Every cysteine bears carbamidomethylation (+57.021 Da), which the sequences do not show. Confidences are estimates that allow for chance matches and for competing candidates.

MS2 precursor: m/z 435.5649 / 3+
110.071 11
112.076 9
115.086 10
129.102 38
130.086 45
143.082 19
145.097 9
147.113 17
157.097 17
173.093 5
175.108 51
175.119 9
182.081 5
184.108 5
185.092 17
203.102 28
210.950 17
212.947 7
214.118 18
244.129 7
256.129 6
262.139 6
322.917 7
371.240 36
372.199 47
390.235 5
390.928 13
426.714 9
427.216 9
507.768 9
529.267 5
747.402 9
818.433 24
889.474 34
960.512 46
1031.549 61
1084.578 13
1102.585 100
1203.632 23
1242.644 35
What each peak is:
m/z 147.113: y1 +K
m/z 262.139: y2 +D
m/z 390.235: y3 +K
m/z 747.402: y6 +NKD
m/z 818.433: y7 +A
m/z 889.474: y8 +A
m/z 960.512: y9 +A
m/z 1031.549: y10 +A
m/z 1102.585: y11 +A
m/z 1203.632: y12 +T
m/z 203.102: b2 +TT
m/z 129.102: y1-H2O
m/z 130.086: y1-NH3
m/z 244.129: y2-H2O
m/z 507.768: y10-NH3++
m/z 1084.578: y11-H2O
m/z 185.092: b2-H2O
m/z 256.129: b3-H2O
m/z 175.108: a2
m/z 115.086: internal AA-CO
m/z 143.082: internal AA
m/z 145.097: internal TA-CO
m/z 173.093: internal TA
m/z 214.118: internal AAA
Sequence: TTAAAAANKDKDK (99%)
Modifications: none; Elemental formula: C53H93N17O21; Calculated monoisotopic mass: 1303.6732 Da; Precursor mass error: -0.2 ppm; From protein: Histone H2A (LOC104234681, A0A1U7X6V5); Position in protein: 14-26; Observed mass: 1303.673 Da

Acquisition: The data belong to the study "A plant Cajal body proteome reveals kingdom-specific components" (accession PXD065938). The sample under study is from Nicotiana benthamiana. Sample conditions: material: leaf nuclear fractions and isolated Cajal bodies; extract: fluorescence-activated sorted nuclei and particles, crosslink reversed; method: label-free, Orbitrap Exploris 480, top20 HCD; pooled peak list. Proteolysis: trypsin. Processing: isotope clusters collapsed and converted to charge 1; other peaks left as measured.